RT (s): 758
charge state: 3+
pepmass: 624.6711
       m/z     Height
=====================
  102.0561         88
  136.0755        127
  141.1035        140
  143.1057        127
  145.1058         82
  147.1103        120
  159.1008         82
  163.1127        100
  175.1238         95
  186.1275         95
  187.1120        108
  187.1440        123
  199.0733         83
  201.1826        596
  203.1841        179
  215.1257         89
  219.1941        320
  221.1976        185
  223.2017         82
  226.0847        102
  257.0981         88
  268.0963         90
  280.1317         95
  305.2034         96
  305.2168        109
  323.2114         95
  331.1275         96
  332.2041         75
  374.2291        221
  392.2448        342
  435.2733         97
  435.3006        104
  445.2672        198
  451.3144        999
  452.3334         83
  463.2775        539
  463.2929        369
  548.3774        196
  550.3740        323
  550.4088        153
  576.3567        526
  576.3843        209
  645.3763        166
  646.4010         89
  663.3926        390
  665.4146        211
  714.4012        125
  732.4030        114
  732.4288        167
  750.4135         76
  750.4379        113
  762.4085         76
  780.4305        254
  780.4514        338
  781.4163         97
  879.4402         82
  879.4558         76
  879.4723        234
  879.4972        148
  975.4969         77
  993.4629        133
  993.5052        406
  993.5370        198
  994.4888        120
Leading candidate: [+304.2054]-SALSSENVDDVK[+304.2054], 99%
Modified residues: an iTRAQ 8-plex tag on the N-terminus and an iTRAQ 8-plex tag on K12
Elemental formula: C65[13C]14H134N20[15N]2O29
Calculated mass: 1871.0097 Da
Error: -9.8 ppm
Bonds covered: 11 of 11
Residues the ladder does not order: none
Annotated peaks: 392.2448 = b1+; 445.2672 = b2-H2O+; 451.3144 = y1+; 463.2775 = b2+; 548.3774 = a3+; 550.3740 = y2+; 576.3567 = b3+; 645.3763 = b4-H2O+; 663.3926 = b4+; 665.4146 = y3+; 732.4288 = b5-H2O+; 750.4379 = b5+; 762.4085 = y4-H2O+; 780.4305 = y4+; 879.4723 = b6+; 879.4972 = y5+; 975.4969 = b7-H2O+; 993.5052 = b7+; 993.5370 = y6+

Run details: Sampled organism(s): Arachis hypogaea. Experimental condition: run type: fraction series; material: shell; extract: high-pH reversed-phase peptide fraction; itraq channels: mixed treatment conditions. Digestion was done with trypsin. Spectra from TripleTOF 5600.